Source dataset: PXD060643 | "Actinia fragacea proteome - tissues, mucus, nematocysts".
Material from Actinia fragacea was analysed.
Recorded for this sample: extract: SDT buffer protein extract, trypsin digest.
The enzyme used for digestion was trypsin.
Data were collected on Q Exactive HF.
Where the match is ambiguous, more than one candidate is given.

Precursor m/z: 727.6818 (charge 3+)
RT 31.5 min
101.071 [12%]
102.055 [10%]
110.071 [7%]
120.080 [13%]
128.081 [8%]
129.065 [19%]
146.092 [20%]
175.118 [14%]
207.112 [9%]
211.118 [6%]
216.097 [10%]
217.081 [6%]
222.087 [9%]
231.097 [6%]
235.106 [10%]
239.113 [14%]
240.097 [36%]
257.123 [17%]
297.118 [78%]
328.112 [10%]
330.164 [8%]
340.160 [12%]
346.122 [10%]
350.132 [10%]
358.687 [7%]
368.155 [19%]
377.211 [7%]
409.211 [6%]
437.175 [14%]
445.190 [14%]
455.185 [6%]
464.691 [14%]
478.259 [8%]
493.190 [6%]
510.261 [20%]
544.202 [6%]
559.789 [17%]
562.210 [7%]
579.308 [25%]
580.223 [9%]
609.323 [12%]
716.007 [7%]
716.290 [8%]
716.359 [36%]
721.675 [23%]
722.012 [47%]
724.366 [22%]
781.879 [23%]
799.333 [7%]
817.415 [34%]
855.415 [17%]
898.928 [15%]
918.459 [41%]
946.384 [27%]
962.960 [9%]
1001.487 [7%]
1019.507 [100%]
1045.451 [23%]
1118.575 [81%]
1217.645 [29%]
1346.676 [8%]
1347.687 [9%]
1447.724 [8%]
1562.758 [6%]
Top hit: QQGASFDTEVVTTTHTTTTR
Confidence in the match: 90%
Other contenders: -
PTMs: none
Elemental formula: C90H145N27O36
Monoisotopic mass: 2180.0346 Da
Intensity explained: 91%
Bond coverage: 16 of 19
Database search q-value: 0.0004
Source protein: Band 4.1-like protein 1 (LOC116288924, A0A6P8HGD4)
Measured neutral mass: 2180.024 Da
Termini: one end was not made by the enzyme
Order not shown by the fragments: G3-A4
Peaks accounted for:
y9+ 1019.507
y10+ 1118.575
b3-NH3+ 297.118
precursor-NH3+++ 722.012
y8+ 918.459
b2-NH3+ 240.097
y6+ 716.359
y7+ 817.415
y11+ 1217.645
b9-H2O+ 946.384
y5+ 579.308
b10-H2O+ 1045.451
y14++ 781.879
precursor-H2O+++ 721.675
y13++ 724.366
y9++ 510.261
internal GA 129.065
b4-NH3+ 368.155
y10++ 559.789
b2+ 257.123
y15++ 855.415
y16++ 898.928
y1+ 175.118
b2-H2O+ 239.113
internal DTEV 445.190
immonium F 120.080
y11++ 609.323
internal TTH 340.160
a1+ 101.071
internal DTE 346.122
internal DTE-H2O 328.112
internal GAS 216.097
internal SFD 350.132
immonium E 102.055
internal SF 235.106
internal SF-CO 207.112
y12+ iso1 1347.687
y18++ 962.960
y12+ 1346.676
y4+ 478.259
y13+ 1447.724
b7-H2O+ 716.290
internal TEV 330.164
y3+ 377.211
y6++ 358.687
immonium H 110.071
y9-H2O+ 1001.487
internal DT 217.081
y14+ 1562.758
internal FDTE 493.190
internal TE 231.097
y7++ 409.211
b5-NH3+ 455.185